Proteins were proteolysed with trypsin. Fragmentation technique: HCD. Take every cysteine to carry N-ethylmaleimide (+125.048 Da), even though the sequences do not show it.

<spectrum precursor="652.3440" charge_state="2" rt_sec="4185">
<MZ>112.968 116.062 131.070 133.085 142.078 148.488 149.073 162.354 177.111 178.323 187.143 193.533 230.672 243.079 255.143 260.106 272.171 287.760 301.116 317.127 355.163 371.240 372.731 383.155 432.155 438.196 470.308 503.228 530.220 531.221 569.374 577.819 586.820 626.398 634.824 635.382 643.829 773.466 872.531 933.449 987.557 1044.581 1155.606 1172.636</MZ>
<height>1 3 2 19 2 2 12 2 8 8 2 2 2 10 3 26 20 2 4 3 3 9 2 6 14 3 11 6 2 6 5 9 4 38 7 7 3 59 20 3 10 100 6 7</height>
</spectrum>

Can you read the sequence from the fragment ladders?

Charge 2+ and m/z 652.3440 put the neutral mass of the precursor at 1302.673 Da.

y series, read from the C-terminus, beginning at water plus a proton (19.018):
y2 272.171: +253.153 = maybe P + R; order not shown
y3 371.240: +99.069 = V
y4 470.308: +99.068 = V
y5 569.374: +99.066 = V
y6 626.398: +57.024 = G
y7 773.466: +147.068 = F
y8 872.531: +99.065 = V
y9 987.557: +115.026 = D
y10 1044.581: +57.024 = G
y11 1172.636: +128.055 = Q
Delta (MH+ - last y): 131.04 = M

The b series goes from the N-terminus, and its starting value is a proton (1.007):
b2 260.106: +259.099 = maybe M + Q; order not shown
b3 317.127: +57.021 = G
b4 432.155: +115.028 = D
b5 531.221: +99.066 = V
b(n) 933.449: +402.228 = an unresolved gap
From the last b ion up to MH+ less water: 352.22 = an unresolved gap

Reading, N- to C-terminus: MQGDVFGVVV[253.153 Da] (unresolved stretches are given as masses).

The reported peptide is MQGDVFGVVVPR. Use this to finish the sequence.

253.153: PR, 253.154 by calculation
Whole peptide: calculated 1302.675 Da, measured 1302.673.

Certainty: almost certain, 99%
Assignments: 243.079 b(2)-NH3, 255.143 y(2)-NH3, 260.106 b(2), 272.171 y(2), 301.116 internal QGD, 317.127 b(3), 371.240 y(3), 432.155 b(4), 470.308 y(4), 503.228 a(5), 531.221 b(5), 569.374 y(5), 577.819 y(11)-H2O 2+, 586.820 y(11) 2+, 626.398 y(6), 643.829 prec-NH3 2+, 773.466 y(7), 872.531 y(8), 933.449 b(9), 987.557 y(9), 1044.581 y(10), 1155.606 y(11)-NH3, 1172.636 y(11)